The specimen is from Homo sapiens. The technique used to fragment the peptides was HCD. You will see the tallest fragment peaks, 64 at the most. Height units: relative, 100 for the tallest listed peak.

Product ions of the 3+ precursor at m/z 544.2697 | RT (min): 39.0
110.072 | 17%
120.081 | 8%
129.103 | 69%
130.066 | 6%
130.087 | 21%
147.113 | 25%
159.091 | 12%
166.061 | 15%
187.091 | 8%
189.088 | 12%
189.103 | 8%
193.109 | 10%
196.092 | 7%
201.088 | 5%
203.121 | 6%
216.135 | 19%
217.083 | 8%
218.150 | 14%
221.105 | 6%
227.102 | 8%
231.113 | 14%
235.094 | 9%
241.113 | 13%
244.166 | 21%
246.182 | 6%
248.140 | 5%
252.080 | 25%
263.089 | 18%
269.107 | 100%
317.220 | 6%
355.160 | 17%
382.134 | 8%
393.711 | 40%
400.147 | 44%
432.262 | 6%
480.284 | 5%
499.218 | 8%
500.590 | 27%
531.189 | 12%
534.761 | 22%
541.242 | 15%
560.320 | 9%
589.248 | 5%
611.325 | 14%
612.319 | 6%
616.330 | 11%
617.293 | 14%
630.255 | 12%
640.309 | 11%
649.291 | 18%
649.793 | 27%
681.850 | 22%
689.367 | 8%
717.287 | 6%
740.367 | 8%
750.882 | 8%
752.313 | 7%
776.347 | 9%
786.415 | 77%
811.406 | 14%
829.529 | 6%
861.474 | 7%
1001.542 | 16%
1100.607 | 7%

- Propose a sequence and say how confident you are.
  MHMMVSKPEQWVK
Reliability: 0.99

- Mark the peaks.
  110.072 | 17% Imm-H
120.081 | 8% n/a
129.103 | 69% y1-H2O+
130.066 | 6% n/a
130.087 | 21% y1-NH3+
147.113 | 25% y1+
159.091 | 12% Imm-W
166.061 | 15% n/a
187.091 | 8% n/a
189.088 | 12% n/a
189.103 | 8% n/a
193.109 | 10% n/a
196.092 | 7% n/a
201.088 | 5% n/a
203.121 | 6% n/a
216.135 | 19% internal SK
217.083 | 8% n/a
218.150 | 14% n/a
221.105 | 6% n/a
227.102 | 8% internal PE
231.113 | 14% n/a
235.094 | 9% internal MM-CO
241.113 | 13% a2+
244.166 | 21% n/a
246.182 | 6% y2+
248.140 | 5% n/a
252.080 | 25% n/a
263.089 | 18% internal MM
269.107 | 100% b2+
317.220 | 6% n/a
355.160 | 17% internal PEQ
382.134 | 8% b3-H2O+
393.711 | 40% y6++
400.147 | 44% b3+
432.262 | 6% y3+
480.284 | 5% n/a
499.218 | 8% internal HMMV
500.590 | 27% y12+++
531.189 | 12% b4+
534.761 | 22% n/a
541.242 | 15% internal PEQW
560.320 | 9% y4+
589.248 | 5% n/a
611.325 | 14% n/a
612.319 | 6% n/a
616.330 | 11% y10++
617.293 | 14% n/a
630.255 | 12% b5+
640.309 | 11% internal PEQWV
649.291 | 18% n/a
649.793 | 27% n/a
681.850 | 22% y11++
689.367 | 8% y5+
717.287 | 6% b6+
740.367 | 8% n/a
750.882 | 8% n/a
752.313 | 7% n/a
776.347 | 9% n/a
786.415 | 77% y6+
811.406 | 14% n/a
829.529 | 6% n/a
861.474 | 7% n/a
1001.542 | 16% y8+
1100.607 | 7% y9+